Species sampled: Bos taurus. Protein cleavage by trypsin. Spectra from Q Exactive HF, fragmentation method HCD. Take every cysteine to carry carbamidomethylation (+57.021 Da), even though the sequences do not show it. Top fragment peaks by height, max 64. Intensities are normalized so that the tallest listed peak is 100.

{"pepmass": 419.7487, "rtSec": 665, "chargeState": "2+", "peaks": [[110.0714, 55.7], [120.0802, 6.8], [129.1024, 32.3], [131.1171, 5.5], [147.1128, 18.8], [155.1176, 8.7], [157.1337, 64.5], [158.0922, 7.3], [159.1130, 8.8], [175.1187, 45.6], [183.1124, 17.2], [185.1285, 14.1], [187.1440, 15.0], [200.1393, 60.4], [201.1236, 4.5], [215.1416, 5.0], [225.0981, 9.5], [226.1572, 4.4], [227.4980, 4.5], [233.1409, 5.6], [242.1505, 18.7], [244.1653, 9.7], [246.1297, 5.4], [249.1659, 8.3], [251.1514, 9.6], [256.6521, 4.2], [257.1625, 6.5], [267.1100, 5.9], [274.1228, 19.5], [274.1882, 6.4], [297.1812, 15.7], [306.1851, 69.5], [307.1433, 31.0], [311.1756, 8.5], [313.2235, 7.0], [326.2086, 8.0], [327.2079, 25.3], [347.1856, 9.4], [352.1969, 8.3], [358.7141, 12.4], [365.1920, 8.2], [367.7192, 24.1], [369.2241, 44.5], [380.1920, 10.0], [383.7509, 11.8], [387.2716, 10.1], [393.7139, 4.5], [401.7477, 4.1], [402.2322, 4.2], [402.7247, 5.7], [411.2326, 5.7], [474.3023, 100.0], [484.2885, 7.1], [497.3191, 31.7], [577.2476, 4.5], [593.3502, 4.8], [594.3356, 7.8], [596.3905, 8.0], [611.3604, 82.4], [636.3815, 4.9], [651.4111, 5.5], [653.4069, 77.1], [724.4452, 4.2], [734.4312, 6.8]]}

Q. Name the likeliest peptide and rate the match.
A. NLHSIVR
Reliability: 99%
Next best: nothing close

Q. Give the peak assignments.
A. y1+ 175.1187, y2+ 274.1882, y3+ 387.2716, y4+ 474.3023, y5+ 611.3604, y5++ 306.1851, y6+ 724.4452, b3+ 365.1920, y1-NH3+ 158.0922, y2-NH3+ 257.1625, y5-H2O+ 593.3502, y5-NH3+ 594.3356, y5-H2O++ 297.1812, b3-H2O+ 347.1856, a2+ 200.1393, precursor-NH3++ 411.2326, int. SI-H2O 183.1124, int. SI 201.1236, int. HS 225.0981, int. LH 251.1514, imm(H) 110.0714
Looks chimeric with: AIGVKPPR (2+, m/z 419.27): b2+ 185.1285, b3+ 242.1505, y3+ 369.2241, y4+ 497.3191, y5+ 596.3905, y6+ 653.4069